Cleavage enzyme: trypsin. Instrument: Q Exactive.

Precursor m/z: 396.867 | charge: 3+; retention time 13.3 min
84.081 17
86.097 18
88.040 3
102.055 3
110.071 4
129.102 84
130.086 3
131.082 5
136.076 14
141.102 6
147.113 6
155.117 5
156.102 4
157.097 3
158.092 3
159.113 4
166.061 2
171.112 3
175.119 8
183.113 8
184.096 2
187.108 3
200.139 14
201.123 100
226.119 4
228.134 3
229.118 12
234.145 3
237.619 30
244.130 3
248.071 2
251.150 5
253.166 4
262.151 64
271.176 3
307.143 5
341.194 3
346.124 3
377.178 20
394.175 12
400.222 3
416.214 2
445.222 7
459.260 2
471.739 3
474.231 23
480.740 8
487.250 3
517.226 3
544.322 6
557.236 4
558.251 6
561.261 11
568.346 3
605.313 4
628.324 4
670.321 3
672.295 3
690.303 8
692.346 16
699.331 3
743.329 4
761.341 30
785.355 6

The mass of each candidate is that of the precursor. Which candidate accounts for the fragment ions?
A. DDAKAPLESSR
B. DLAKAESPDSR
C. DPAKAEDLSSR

B; DLAKAESPDSR. Matches among the b and y ions: 2 for A, 12 for B and 2 for C.

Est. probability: 99%
Annotated peaks: {"imm(K-17)": 84.08, "imm(L/I)": 86.10, "a1": 88.04, "imm(E)": 102.06, "y1-17": 158.09, "y1": 175.12, "int. AK": 200.14, "a2": 201.12, "b2": 229.12, "y4^2": 237.62, "y2": 262.15, "int. AKA": 271.18, "y3": 377.18, "int. AKAE": 400.22, "int. KAES": 416.21, "y8^2": 445.22, "y9-18^2": 471.74, "y4": 474.23, "y9^2": 480.74, "y5": 561.26, "b6": 628.32, "y6-18": 672.30, "y6": 690.30, "y7-18": 743.33, "y7": 761.34}
Another precursor seems to contribute: ASDKDLYSC[Carbamidomethyl]K [z=3] - y1 147.11, y2 307.14, y3 394.18, b5 517.23, y4 557.24, y5 670.32